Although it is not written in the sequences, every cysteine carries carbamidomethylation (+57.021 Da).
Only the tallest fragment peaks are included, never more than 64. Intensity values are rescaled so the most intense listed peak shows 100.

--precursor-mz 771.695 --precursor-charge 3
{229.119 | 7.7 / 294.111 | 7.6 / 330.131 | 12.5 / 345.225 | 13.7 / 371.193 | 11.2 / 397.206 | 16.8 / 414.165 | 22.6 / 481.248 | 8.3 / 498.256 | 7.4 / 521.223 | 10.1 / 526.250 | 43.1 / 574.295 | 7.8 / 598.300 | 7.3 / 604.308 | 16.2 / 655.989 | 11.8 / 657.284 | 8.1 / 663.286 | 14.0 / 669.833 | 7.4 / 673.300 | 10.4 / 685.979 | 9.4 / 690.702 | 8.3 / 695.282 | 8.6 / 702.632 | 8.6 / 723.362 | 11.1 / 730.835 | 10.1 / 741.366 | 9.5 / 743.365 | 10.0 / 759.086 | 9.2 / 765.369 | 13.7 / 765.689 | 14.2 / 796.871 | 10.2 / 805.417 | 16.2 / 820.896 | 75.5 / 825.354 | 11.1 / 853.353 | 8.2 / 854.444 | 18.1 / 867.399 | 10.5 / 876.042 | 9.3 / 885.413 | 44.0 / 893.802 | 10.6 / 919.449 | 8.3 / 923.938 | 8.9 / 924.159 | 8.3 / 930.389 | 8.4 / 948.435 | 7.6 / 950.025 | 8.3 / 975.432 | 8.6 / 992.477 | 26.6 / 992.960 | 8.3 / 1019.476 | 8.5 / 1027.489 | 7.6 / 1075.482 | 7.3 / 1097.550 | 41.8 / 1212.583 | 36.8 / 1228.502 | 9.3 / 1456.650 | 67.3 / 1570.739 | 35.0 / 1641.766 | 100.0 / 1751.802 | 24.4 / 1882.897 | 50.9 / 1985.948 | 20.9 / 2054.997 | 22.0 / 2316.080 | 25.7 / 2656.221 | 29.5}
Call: EEATLEALDEN[+0.9840]GWLHSGDIGR (prob. 99%)
Mods: deamidation on N11
Formula: C98H149N27O38
Monoisotopic mass: 2312.0557 Da
Explained intensity: 48%
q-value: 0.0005
Ions assigned: y(15)(2+) (820.896), y(13) (1456.650), y(17) (1882.897), y(16)(2+) (885.413), b(5)-H2O (526.250), y(10) (1097.550), y(11) (1212.583), y(18)(2+) (992.477), y(16)-H2O (1751.802), y(19) (2054.997), y(8) (854.444), y(6) (604.308), parent-H2O(3+) (765.689), y(3) (345.225), b(3) (330.131), y(7)-H2O (723.362), b(6) (673.300), y(7) (741.366), y(19)-NH3(2+) (1019.476), int. LD (229.119)

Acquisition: Species sampled: Mus musculus. Conditions of this sample: material: sperm from caudal epididymis; time: 8 weeks old; multiplexed genotypes: Tmem232 knockout and wild type. Enzymatic digestion was performed using trypsin. Tandem mass spectra were obtained on timsTOF Pro. Fragments with a clear isotope pattern were recalculated as singly charged ions.